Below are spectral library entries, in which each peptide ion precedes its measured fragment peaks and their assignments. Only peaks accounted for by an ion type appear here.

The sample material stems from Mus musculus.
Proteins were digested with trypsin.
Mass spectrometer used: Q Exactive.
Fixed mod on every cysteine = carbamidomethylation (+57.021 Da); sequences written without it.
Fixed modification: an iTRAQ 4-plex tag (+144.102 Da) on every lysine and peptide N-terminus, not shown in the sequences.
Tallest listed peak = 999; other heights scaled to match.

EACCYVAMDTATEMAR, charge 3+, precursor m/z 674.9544
102.055[86] = immonium E;
104.053[109] = immonium M;
133.043[68] = immonium C(cam);
136.076[846] = immonium Y;
145.109[695] = cleaved tag;
158.092[159] = y1-NH3;
175.119[999] = y1;
246.156[266] = y2;
377.197[73] = y3;
505.219[150] = b3;
506.242[67] = y4;
607.287[147] = y5;
637.254[107] = a4;
665.251[328] = b4;
678.323[119] = y6;
779.371[236] = y7;
800.313[130] = a5;
828.314[274] = b5;
876.383[77] = y8-H2O;
894.396[179] = y8;
927.376[133] = b6;
1025.437[126] = y9;
1096.475[146] = y10
P(correct): 0.99

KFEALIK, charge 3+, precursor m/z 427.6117
102.055[70] = immonium E;
120.081[380] = immonium F;
145.108[446] = cleaved tag;
209.156[124] = b1²⁺;
282.691[66] = b2²⁺;
291.215[999] = y1;
347.213[407] = b3²⁺;
348.156[34] = int FEA;
382.731[165] = b4²⁺;
404.299[319] = y2;
517.383[89] = y3;
588.421[88] = y4;
693.419[92] = b3;
764.456[70] = b4
P(correct): 0.90

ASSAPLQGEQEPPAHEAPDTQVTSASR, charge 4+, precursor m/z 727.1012
101.070[150] = immonium Q;
110.071[279] = immonium H;
145.108[334] = cleaved tag;
175.119[173] = y1;
188.150[64] = a1;
216.145[56] = b1;
245.123[75] = y2-NH3;
266.149[64] = int PPA;
315.128[101] = int QGE;
333.186[95] = y3;
339.202[92] = int PLQ;
372.200[176] = b3-H2O;
390.212[178] = b3;
403.208[95] = int PPAH;
420.219[92] = y4;
443.236[477] = b4-H2O;
461.247[999] = b4;
521.268[208] = y5;
532.249[117] = int PPAHE;
558.300[106] = b5;
603.285[137] = int PPAHEA;
620.335[128] = y6;
671.386[194] = b6;
748.381[222] = y7;
823.394[56] = y16-H2O²⁺;
832.402[407] = y16²⁺;
849.441[323] = y8;
1044.483[58] = y10-NH3;
1061.518[399] = y10;
1132.560[337] = y11;
1243.587[64] = b23²⁺;
1244.591[69] = y12-NH3;
1261.606[189] = y12;
1398.647[94] = y13;
1566.733[58] = y15
P(correct): 0.90

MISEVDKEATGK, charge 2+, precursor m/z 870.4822
145.109[999] = cleaved tag;
276.150[590] = b1;
291.215[750] = y1;
348.236[425] = y2;
449.284[412] = y3;
520.321[301] = y4;
605.310[468] = b4;
819.408[365] = b6;
921.568[399] = y6;
1036.589[276] = y7;
1351.729[262] = y10
P(correct): 0.99

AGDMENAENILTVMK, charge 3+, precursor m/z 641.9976
102.055[137] = immonium E;
104.053[32] = immonium M;
145.108[118] = cleaved tag;
173.092[31] = int AE-CO;
173.128[124] = int TV-CO;
183.113[47] = int TV-H2O;
187.144[34] = int LT-CO;
197.128[65] = int LT-H2O;
200.139[126] = int NI-CO;
201.087[66] = int AE;
201.123[63] = int TV;
215.138[45] = int LT;
226.082[145] = int EN-H2O;
228.134[58] = int NI;
244.092[93] = int EN;
291.214[677] = y1;
315.130[60] = int ENA;
357.178[33] = int ENI;
359.224[31] = y5-H2O²⁺;
388.194[453] = b3;
422.255[999] = y2;
519.235[386] = b4;
521.324[399] = y3;
604.360[29] = y4-H2O;
620.282[49] = a5;
622.372[752] = y4;
648.278[507] = b5;
717.443[91] = y5-H2O;
734.324[75] = a6;
735.455[497] = y5;
744.308[46] = b6-H2O;
745.295[41] = b6-NH3;
762.321[761] = b6;
805.367[94] = a7;
815.347[55] = b7-H2O;
816.331[35] = b7-NH3;
833.359[561] = b7;
848.539[43] = y6;
934.403[29] = a8;
945.379[41] = b8-NH3;
962.402[436] = b8;
962.584[49] = y7;
1048.449[79] = a9;
1058.433[48] = b9-H2O;
1059.412[100] = b9-NH3;
1076.443[615] = b9;
1189.520[91] = b10
P(correct): 0.99